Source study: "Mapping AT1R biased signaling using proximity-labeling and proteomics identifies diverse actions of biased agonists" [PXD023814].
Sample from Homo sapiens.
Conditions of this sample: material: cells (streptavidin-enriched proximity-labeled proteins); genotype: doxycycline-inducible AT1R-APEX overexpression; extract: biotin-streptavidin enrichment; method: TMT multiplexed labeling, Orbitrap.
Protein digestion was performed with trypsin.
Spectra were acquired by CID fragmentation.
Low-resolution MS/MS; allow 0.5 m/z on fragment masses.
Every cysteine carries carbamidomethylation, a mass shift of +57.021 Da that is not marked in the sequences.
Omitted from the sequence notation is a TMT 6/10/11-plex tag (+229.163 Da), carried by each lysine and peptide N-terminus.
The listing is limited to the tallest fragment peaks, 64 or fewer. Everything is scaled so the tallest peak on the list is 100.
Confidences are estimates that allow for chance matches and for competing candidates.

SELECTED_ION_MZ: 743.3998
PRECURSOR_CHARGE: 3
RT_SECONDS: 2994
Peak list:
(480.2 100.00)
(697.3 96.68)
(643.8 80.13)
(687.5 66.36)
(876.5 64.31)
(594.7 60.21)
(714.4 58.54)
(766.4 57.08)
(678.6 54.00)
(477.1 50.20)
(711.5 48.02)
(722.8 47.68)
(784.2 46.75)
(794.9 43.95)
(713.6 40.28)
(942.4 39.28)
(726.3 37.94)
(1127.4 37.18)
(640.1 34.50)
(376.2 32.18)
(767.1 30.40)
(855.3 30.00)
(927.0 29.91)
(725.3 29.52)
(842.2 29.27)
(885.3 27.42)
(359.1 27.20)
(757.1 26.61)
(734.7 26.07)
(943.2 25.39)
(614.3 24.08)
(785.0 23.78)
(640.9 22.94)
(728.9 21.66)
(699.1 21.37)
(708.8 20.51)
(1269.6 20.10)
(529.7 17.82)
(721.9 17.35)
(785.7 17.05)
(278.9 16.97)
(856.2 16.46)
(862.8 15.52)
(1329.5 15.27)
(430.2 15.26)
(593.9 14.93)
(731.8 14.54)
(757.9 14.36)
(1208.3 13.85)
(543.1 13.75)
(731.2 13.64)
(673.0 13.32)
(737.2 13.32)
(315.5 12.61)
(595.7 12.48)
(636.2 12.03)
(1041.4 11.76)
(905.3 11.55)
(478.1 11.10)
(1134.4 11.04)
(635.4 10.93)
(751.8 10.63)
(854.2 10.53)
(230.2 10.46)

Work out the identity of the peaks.
y1 = 376.2, y2 = 477.1, y3 = 640.1, y4 = 697.3, y5 = 784.2, y6 = 855.3, y7 = 942.4, y8 = 1041.4, y10 = 1269.6, b3(2+) = 315.5, b4 = 731.2, b6(2+) = 480.2, b7(2+) = 529.7, b8(2+) = 594.7, b9(2+) = 643.8, b10(2+) = 687.5, b11(2+) = 722.8, b12(2+) = 766.4, b13(2+) = 794.9, b14(2+) = 876.5, b15(2+) = 927.0, y1-17 = 359.1, b13-18(2+) = 785.7, y2 iso1 = 478.1, y5 iso1 = 785.0, y6 iso1 = 856.2

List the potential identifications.
REDTLDVEVSASGYTK
Estimated confidence: very strong

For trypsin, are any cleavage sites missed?
n = 1; after R1.

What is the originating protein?
Serine/threonine-protein kinase RIO2 (RIOK2, Q9BVS4), residues 292 to 307.

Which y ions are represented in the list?
y1, y2, y3, y4, y5, y6, y7, y8 and y10.

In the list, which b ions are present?
b3, b4, b6, b7, b8, b9, b10, b11, b12, b13, b14 and b15.